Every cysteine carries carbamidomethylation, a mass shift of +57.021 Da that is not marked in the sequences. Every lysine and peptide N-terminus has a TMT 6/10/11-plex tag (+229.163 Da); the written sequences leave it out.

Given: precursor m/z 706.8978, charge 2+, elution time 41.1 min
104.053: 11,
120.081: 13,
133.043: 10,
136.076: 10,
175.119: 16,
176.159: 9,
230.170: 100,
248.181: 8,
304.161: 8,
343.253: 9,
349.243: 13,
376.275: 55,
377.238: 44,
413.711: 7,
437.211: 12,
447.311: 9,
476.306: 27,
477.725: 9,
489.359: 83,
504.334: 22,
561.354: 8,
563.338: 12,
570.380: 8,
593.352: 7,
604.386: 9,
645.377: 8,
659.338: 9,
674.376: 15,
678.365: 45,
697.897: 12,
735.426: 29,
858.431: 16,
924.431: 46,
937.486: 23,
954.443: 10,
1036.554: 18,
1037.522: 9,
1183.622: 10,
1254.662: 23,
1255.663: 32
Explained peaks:
  376.275 y1 +K
  489.359 y2 +L
  604.386 y3 +D
  735.426 y4 +M
  937.486 y6 +SD
  1036.554 y7 +V
  377.238 b1 +F
  476.306 b2 +V
  563.338 b3 +S
  678.365 b4 +D
  924.431 b6 +MD
  1037.522 b7 +L
  349.243 a1
  697.897 parent-H2O++
  104.053 imm(M)
  120.081 imm(F)
  230.170 whole tag
Candidate sequences:
1. FVSDMDLK (99%)
Modifications: only the fixed ones
Formula: C58[13C]8H107N11[15N]2O18S
Calculated mass: 1411.7787 Da
Precursor mass error: +1.7 ppm
Bond coverage: 7 of 7
Source protein: Inosine-5'-monophosphate dehydrogenase (guaB, A0A6P1ZEJ9)
Taxon: Oceanidesulfovibrio marinus
Observed mass: 1411.781 Da

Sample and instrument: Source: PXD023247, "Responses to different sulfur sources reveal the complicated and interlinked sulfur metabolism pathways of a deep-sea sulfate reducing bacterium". Sample species: Oceanidesulfovibrio marinus. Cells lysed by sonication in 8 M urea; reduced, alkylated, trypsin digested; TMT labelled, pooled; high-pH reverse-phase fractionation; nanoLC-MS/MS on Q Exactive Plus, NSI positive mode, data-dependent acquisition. The sample: run type: fraction series; strain: CS1; material: cells. enzyme=trypsin. For these measurements the instrument was Q Exactive Plus and fragmentation was done by HCD.